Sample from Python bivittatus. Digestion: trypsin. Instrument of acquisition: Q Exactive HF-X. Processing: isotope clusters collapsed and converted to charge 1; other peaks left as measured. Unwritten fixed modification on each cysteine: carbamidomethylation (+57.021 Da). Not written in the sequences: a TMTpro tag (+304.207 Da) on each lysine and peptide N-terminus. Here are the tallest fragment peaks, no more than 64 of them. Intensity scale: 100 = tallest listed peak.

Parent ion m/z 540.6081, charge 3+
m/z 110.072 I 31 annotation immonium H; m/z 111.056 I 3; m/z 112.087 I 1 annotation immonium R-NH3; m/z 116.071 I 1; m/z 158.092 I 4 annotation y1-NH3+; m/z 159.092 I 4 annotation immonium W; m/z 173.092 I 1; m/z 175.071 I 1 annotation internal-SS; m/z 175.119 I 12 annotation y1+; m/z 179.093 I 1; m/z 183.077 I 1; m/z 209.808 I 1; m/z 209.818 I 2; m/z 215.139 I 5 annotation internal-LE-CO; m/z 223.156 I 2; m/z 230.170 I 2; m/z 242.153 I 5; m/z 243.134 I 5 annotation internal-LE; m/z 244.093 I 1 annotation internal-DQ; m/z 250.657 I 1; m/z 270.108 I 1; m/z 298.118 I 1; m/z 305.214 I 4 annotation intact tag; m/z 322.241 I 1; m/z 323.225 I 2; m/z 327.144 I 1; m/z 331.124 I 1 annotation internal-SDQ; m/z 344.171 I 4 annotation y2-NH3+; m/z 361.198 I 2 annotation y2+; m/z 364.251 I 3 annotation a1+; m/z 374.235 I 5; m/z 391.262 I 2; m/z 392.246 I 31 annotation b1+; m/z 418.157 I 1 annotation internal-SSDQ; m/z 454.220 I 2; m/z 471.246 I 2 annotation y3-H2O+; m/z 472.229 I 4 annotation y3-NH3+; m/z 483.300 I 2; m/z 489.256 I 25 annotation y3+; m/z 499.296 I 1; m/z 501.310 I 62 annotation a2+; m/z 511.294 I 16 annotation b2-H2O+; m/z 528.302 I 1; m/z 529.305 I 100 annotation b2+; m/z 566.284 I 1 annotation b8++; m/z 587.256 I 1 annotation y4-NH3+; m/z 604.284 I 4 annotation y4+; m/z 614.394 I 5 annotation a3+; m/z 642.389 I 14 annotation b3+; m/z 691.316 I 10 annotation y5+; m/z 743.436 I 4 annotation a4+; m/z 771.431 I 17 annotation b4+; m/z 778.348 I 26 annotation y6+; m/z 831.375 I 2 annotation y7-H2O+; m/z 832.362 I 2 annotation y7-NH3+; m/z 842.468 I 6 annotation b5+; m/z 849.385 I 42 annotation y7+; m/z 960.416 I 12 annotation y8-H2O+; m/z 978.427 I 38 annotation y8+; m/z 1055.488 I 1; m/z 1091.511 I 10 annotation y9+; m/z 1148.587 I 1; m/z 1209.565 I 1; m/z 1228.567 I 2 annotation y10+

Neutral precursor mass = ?
Take the m/z, subtract 1.00728, multiply what remains by 3, and you get 1618.802 Da.

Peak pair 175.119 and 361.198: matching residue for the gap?
The residue matching the gap of 186.079 is tryptophan (W), residue mass 186.079.

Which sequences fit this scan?
SHLEASSDQWR
Conf.: 0.99

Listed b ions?
b1, b2, b3, b4, b5 and b8.

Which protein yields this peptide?
Dystrophin-like (LOC103067136, A0A9F2RDY5), residues 69 to 79.